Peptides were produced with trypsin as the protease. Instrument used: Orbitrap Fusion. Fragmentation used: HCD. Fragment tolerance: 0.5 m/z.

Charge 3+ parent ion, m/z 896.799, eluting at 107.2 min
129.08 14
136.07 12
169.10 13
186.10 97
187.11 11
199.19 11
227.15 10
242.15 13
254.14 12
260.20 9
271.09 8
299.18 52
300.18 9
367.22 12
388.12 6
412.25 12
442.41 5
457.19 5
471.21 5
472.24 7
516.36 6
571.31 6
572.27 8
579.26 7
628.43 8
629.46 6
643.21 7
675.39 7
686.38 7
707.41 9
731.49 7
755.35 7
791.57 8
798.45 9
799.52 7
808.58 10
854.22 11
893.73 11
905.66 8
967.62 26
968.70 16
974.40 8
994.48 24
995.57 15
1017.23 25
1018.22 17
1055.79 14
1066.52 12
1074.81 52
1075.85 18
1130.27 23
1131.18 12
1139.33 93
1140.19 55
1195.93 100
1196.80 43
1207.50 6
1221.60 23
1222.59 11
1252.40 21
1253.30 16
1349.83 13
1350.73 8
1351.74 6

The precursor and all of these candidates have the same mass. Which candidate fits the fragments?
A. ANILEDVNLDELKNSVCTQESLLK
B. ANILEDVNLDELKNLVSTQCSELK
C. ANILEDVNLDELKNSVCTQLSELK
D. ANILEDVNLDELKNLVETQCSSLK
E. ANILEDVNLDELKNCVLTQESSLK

Candidate B, ANILEDVNLDELKNLVSTQCSELK.

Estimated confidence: confident
Annotation: 1195.93 y21^2; 186.10 b2; 1139.33 y20^2; 299.18 b3; 1074.81 y19^2; 967.62 y17^2; 1017.23 y18^2; 994.48 y9; 1130.27 y20-H2O^2; 1221.60 y11; 1252.40 y22^2; 995.57 y9 M+1; 1055.79 b19^2; 129.08 y1-H2O; 169.10 b2-NH3; 1349.83 y12; 242.15 y2-H2O; 412.25 b4; 854.22 y15^2; 1222.59 y11 M+1; 707.41 y6; 260.20 y2; 1350.73 y12 M+1; 628.43 a6; 755.35 b7; 579.26 y5; 675.39 y12^2